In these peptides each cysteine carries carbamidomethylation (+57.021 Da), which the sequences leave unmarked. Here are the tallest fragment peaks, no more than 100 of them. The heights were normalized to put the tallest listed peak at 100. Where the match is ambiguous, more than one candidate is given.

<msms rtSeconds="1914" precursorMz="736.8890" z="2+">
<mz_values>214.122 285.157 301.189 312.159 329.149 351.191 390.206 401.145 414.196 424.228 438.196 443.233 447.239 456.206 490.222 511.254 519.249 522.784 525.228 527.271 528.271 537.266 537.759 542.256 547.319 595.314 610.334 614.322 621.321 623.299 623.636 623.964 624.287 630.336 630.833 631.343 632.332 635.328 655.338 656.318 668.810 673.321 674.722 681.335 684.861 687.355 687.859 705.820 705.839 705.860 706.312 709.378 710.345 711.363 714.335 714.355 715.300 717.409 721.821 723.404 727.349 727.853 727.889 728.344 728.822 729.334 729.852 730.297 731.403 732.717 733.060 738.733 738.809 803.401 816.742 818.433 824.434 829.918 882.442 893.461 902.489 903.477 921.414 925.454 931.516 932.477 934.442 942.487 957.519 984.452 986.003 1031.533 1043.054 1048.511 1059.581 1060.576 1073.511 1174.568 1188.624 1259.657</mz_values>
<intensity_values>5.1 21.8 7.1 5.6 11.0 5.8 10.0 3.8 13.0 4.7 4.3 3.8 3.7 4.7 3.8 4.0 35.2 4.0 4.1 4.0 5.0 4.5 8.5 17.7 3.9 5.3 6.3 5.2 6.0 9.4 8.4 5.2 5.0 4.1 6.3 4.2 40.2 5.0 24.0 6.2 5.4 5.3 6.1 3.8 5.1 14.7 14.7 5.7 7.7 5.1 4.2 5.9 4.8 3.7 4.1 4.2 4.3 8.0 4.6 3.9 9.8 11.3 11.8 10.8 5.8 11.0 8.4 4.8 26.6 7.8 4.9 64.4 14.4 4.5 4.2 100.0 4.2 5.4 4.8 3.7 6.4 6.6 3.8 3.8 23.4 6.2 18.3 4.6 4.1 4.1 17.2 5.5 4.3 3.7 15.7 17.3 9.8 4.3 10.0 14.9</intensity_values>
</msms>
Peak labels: 390.21 = y3, 519.25 = y4, 632.33 = y5, 731.40 = y6, 818.43 = y7, 931.52 = y8, 1059.58 = y9, 1188.62 = y10, 1259.66 = y11, 630.34 = y11 2+, 214.12 = b2, 285.16 = b3, 414.20 = b4, 542.26 = b5, 655.34 = b6, 614.32 = y5-H2O, 621.32 = y11-H2O 2+, 525.23 = b5-NH3, 727.89 = precursor-H2O 2+, 630.83 = y11 2+ M+1, 1060.58 = y9 M+1
Suggested sequence: NVAEQISVLETNR (prob. 0.99)
Calculated mass: 1471.7631 Da | Mass error: +0.3 ppm | Share of listed intensity explained: 43%

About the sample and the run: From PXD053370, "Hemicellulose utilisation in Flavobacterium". organism=Flavobacterium sp. F52. Recorded for this sample: material: whole cells; medium: minimal A medium with glucose. The peptides result from digestion with trypsin. Instrument of acquisition: Orbitrap Fusion.